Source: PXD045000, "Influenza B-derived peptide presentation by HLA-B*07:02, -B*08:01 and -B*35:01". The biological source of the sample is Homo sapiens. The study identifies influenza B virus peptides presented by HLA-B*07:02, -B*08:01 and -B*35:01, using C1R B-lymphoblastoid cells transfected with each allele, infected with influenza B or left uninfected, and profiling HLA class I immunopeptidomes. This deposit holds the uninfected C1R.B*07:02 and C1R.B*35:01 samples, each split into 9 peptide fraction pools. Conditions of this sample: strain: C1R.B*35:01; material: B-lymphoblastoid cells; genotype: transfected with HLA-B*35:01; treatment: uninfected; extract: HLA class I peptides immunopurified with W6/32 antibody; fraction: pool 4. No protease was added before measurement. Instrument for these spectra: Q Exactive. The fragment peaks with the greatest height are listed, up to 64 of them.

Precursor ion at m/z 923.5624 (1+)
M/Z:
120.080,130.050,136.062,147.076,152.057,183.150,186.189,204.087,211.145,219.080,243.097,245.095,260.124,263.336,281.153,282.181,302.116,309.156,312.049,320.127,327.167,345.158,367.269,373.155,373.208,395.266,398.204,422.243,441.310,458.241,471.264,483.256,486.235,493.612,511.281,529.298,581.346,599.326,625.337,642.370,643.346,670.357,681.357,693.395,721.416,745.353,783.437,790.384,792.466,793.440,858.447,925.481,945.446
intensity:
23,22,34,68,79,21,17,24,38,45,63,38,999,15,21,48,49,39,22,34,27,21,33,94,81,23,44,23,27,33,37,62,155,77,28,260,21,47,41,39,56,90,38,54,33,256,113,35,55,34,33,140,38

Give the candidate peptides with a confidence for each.
LPALPTQAL
Posterior probability: 90%
Also possible: IPALSPPTK (confidence 5%)
More than one peptide fits the precursor and some of the fragments.

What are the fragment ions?
a2 at 183.150; b2 at 211.145; b3 at 282.181; a4 at 367.269; b4 at 395.266; y5-H2O at 511.281; y5 at 529.298; b7 at 721.416; b8 at 792.466; y8-NH3 at 793.440

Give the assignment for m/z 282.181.
The peak at m/z 282.181 belongs to b3, i.e. the first 3 residues (LPA), charge 1+.

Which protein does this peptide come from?
FERM domain-containing protein 4A (FRMD4A, Q9P2Q2), residues 166 to 174.

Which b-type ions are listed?
b2, b3, b4, b7 and b8.